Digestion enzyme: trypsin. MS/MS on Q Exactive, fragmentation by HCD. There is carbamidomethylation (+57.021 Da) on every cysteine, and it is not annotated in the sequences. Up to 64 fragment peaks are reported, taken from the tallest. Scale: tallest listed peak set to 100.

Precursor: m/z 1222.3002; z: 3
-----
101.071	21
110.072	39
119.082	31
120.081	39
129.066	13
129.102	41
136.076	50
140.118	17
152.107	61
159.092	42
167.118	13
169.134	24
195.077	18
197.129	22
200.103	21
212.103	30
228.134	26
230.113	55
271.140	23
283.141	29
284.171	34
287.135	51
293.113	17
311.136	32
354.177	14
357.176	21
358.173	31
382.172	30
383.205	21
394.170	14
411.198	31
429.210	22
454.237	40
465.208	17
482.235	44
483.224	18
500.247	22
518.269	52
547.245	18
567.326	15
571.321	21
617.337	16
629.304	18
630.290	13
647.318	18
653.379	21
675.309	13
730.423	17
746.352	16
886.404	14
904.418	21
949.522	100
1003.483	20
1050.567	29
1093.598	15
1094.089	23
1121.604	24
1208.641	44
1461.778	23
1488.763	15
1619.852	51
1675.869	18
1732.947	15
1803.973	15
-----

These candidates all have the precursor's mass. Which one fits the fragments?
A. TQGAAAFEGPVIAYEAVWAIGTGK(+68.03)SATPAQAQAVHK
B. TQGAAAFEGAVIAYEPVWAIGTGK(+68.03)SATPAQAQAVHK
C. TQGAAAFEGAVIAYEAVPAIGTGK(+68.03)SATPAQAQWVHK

B, sequence TQGAAAFEGAVIAYEPVWAIGTGK(+68.03)SATPAQAQAVHK. Ion matches (b and y): 16 for A, 19 for B and 10 for C.

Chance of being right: 0.99
Peak identities: 949.522: y9, 230.113: b2, 1619.852: y16, 287.135: b3, 136.076: Imm-Y, 482.235: b6-H2O, 1208.641: y12, 159.092: Imm-W, 129.102: y1-H2O, 120.081: Imm-F, 110.072: Imm-H, 284.171: y2, 358.173: b4, 411.198: b5-H2O, 212.103: b2-H2O, 1050.567: y10, 228.134: internal GAV, 169.134: internal PV-CO, 1121.604: y11, 1461.778: y14, 271.140: internal AQA, 429.210: b5, 500.247: b6, 197.129: internal PV, 904.418: b10, 357.176: internal EGAV, 653.379: y6, 101.071: Imm-Q, 200.103: internal AQ, 383.205: internal PVW, 1003.483: b11, 647.318: b7, 483.224: b6-NH3, 629.304: b7-H2O, 293.113: internal YE, 1803.973: y18, 567.326: internal PVWAI, 1093.598: y21(2+), 1732.947: y17, 886.404: b10-H2O, 129.066: internal GA, 630.290: b7-NH3